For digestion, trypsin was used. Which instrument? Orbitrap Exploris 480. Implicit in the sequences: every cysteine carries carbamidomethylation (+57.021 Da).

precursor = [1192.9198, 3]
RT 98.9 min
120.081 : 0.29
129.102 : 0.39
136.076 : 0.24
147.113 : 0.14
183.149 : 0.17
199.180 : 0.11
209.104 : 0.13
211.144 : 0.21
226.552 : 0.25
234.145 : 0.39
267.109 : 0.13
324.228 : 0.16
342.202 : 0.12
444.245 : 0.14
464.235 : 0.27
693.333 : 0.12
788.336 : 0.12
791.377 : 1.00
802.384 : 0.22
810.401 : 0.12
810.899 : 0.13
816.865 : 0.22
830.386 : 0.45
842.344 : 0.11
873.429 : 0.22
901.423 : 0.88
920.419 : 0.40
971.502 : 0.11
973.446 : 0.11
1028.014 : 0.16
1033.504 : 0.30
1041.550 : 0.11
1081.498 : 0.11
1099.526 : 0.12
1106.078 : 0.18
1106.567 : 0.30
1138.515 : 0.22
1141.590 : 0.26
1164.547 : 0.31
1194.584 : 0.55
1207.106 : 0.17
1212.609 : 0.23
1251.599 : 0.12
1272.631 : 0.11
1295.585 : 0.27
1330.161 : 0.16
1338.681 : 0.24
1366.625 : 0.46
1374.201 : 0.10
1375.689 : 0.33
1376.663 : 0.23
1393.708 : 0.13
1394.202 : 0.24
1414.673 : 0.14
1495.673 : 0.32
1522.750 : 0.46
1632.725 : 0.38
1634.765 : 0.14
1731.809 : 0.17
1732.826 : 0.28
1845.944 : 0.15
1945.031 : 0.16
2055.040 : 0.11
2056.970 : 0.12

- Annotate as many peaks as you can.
  147.113  y1
234.145  y2
464.235  y4
791.377  y7
920.419  y8
1033.504  y9
1164.547  y10
1295.585  y11
1366.625  y12
1495.673  y13
1632.725  y14
816.865  y14^2
1731.809  y15
2055.040  y18
1028.014  y18^2
1338.681  y23^2
1374.201  y24^2
342.202  b3
693.333  b6
830.386  b7
901.423  b8
1099.526  b10
1212.609  b11
1375.689  b12
1522.750  b13
810.401  b14^2
1845.944  b16
1945.031  b17
1041.550  b18^2
1106.078  b19^2
1141.590  b20^2
1207.106  b21^2
1272.631  b22^2
1393.708  b24^2
129.102  y1-18
1330.161  y23-17^2
1194.584  b11-18
199.180  a2
873.429  a8
183.149  int PL-28
209.104  int HA
211.144  int PL
267.109  int HE
324.228  int PLI
120.081  Imm-F
136.076  Imm-Y
810.899  b14^2 isotope
1394.202  b24^2 isotope
1732.826  y15 isotope

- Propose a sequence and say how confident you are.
  1. ILDYGMHAPTIYFPLIVHEAMMIEPTETESK (0.99)

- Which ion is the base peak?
  What appears at m/z 791.377 is y7, namely the last 7 residues (PTETESK), charge 1+.

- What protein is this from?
  Probable glycine dehydrogenase (decarboxylating) subunit 2 (gcvPB, H9UCE6), residues 396 to 426.

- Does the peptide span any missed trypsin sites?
  The peptide contains none.